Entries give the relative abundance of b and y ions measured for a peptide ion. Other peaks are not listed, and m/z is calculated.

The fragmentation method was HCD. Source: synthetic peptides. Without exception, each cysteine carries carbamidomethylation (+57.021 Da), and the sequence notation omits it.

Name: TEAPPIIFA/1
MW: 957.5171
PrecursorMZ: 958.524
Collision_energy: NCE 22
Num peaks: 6
399.187 4 b4
609.324 24 b6
657.397 100 y6
722.408 94 b7
728.434 22 y7
869.477 30 b8

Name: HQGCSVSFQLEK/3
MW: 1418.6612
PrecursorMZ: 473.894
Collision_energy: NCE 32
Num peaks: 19
147.113 13 y1
242.092 3 b4^2+
266.125 29 b2
276.155 9 y2
285.608 3 b5^2+
323.146 9 b3
332.687 2 y5^2+
376.203 3 y6^2+
378.658 5 b7^2+
389.239 24 y3
483.177 27 b4
517.298 18 y4
570.209 58 b5
664.366 22 y5
669.277 8 b6
751.398 100 y6
756.309 2 b7
850.467 13 y7
937.499 2 y8

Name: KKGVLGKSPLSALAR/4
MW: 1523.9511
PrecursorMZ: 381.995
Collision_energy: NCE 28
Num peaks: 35
129.102 14 b2^2+
175.119 17 y1
180.124 8 y3^2+
207.147 1 b4^2+
215.642 4 y4^2+
246.156 55 y2
257.197 5 b2
259.158 4 y5^2+
263.689 6 b5^2+
299.196 16 b9^3+
314.219 1 b3
336.890 2 b10^3+
356.247 2 b7^2+
359.240 87 y3
364.227 1 y7^2+
365.901 6 b11^3+
389.580 1 b12^3+
399.763 10 b8^2+
413.287 8 b4
430.277 57 y4
448.290 21 b9^2+
466.293 1 y14^3+
500.301 7 y10^2+
504.832 18 b10^2+
517.309 100 y5
526.371 4 b5
548.348 18 b11^2+
556.843 2 y11^2+
583.393 2 b6
583.866 12 b12^2+
630.393 1 y6
711.488 3 b7
727.446 4 y7
798.520 2 b8
814.478 3 y8

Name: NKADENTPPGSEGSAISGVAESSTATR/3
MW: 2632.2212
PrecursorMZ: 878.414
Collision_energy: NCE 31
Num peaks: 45
175.119 7 y1
243.145 6 b2
276.167 3 y2
314.182 4 b3
347.204 4 y3
429.209 5 b4
448.251 7 y4
533.262 1 y11^2+
535.283 14 y5
556.254 3 b11^2+
558.252 5 b5
589.804 2 y12^2+
620.776 3 b12^2+
622.315 36 y6
649.286 5 b13^2+
672.295 6 b6
692.802 5 b14^2+
728.321 11 b15^2+
751.358 40 y7
773.342 43 b7
784.863 5 b16^2+
805.387 2 y17^2+
822.395 81 y8
828.379 4 b17^2+
856.890 2 b18^2+
870.395 6 b8
882.424 7 y19^2+
906.424 2 b19^2+
921.464 18 y9
930.950 30 y20^2+
978.485 62 y10
981.474 2 y21^2+
1024.469 3 b10
1065.517 100 y11
1093.496 2 b23^2+
1111.501 4 b11
1178.601 23 y12
1240.544 5 b12
1249.638 6 y13
1297.566 2 b13
1384.598 2 b14
1393.692 4 y15
1455.635 9 b15
1568.719 3 b16
1666.788 1 y18